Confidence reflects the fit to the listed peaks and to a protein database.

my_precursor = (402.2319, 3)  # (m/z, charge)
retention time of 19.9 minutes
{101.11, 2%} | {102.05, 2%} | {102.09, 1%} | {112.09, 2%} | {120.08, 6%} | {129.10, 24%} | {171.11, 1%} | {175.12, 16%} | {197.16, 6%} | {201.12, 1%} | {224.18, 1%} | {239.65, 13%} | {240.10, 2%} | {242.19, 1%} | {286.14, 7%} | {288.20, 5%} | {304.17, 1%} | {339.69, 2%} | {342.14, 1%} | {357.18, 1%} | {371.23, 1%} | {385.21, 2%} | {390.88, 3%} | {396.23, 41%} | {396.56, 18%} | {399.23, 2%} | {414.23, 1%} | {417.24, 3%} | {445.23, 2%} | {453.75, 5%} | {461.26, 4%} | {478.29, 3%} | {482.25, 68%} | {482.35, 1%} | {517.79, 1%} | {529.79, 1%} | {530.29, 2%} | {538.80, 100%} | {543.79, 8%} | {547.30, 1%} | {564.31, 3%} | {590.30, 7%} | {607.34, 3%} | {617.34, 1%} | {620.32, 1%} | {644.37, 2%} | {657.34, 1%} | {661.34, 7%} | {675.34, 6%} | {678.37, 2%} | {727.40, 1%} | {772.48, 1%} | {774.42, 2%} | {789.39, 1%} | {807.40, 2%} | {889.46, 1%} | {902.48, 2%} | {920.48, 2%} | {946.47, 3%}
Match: KLGDLAEFRR [99%]
Formula: C53H89N17O15; Theoretical neutral mass: 1203.6724 Da; Bond coverage: 8 of 9; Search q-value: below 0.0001; From protein: Restriction modification system DNA specificity domain (Amuc_1914, B2UNL1); Position in protein: 23-32; Taxon: Akkermansia muciniphila
Assigned peaks: 101.11 = a(1), 102.05 = Imm-E, 112.09 = Imm-R-NH3, 120.08 = Imm-F, 171.11 = int. LG, 175.12 = y(1), 224.18 = b(2)-H2O, 239.65 = y(3) 2+, 242.19 = b(2), 286.14 = int. LGD, 304.17 = y(4) 2+, 339.69 = y(5) 2+, 357.18 = int. GDLA, 396.23 = y(6) 2+, 396.56 = p-NH3 3+, 414.23 = b(4), 445.23 = y(7)-NH3 2+, 453.75 = y(7) 2+, 461.26 = y(3)-NH3, 478.29 = y(3), 482.25 = y(8) 2+, 529.79 = y(9)-H2O 2+, 530.29 = y(9)-NH3 2+, 538.80 = y(9) 2+, 590.30 = y(4)-NH3, 607.34 = y(4), 661.34 = y(5)-NH3, 678.37 = y(5), 727.40 = b(7), 774.42 = y(6)-NH3, 889.46 = y(7)-NH3, 946.47 = y(8)-NH3

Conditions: Organism(s): Akkermansia muciniphila ATCC BAA-835. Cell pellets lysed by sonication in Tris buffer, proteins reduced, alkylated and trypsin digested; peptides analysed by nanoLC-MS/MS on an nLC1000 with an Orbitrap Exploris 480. Experimental condition: strain: MucT (ATCC BAA-835); material: cells; medium: basal medium; treatment: vehicle control; time: 21 h. Proteolytic enzyme: trypsin. Setup: Orbitrap Exploris 480, HCD.